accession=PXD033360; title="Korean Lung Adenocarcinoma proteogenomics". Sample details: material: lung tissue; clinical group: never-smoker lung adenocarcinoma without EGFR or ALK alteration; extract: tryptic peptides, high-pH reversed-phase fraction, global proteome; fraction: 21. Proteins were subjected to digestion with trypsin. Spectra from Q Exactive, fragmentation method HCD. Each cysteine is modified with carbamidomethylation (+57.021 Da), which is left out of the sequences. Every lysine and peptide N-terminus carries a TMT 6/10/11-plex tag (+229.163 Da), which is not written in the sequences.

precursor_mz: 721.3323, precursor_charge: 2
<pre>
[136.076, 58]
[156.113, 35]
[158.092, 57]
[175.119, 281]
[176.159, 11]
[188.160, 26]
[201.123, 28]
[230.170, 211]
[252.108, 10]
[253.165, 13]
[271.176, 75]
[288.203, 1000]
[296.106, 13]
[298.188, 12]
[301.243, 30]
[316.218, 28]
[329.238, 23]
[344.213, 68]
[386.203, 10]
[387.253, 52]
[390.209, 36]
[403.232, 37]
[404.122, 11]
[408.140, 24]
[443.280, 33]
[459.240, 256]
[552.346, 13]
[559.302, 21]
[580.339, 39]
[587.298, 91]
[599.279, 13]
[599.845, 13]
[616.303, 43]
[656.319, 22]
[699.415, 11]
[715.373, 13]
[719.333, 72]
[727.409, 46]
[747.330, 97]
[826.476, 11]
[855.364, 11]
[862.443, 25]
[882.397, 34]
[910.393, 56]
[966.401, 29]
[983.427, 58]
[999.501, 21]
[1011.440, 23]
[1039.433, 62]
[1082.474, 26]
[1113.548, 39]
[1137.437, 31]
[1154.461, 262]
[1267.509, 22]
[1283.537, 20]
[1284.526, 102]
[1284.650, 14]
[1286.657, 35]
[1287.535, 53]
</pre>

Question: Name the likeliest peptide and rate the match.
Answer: NDQCYEDIR
Confidence in the match: secure

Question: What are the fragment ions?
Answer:
288.203  y2
175.119  y1
1154.461  b7
459.240  b2
230.170  cleaved tag
747.330  b4
587.298  b3
271.176  y2-NH3
719.333  a4
344.213  b1
1039.433  b6
983.427  y7
136.076  imm(Y)
158.092  y1-NH3
910.393  b5
403.232  y3
882.397  a5
1137.437  b7-NH3
966.401  y7-NH3
316.218  a1
408.140  int. YED
1011.440  a6
559.302  a3
855.364  y6
404.122  int. DQC
386.203  y3-NH3
Another precursor seems to contribute: VNHFVPEAGSR [z=2] - y4 390.209, b2 443.280, b3 580.339, y6 616.303, y7 715.373, b4 727.409, b5 826.476, y8 862.443, y9 999.501, y10 1113.548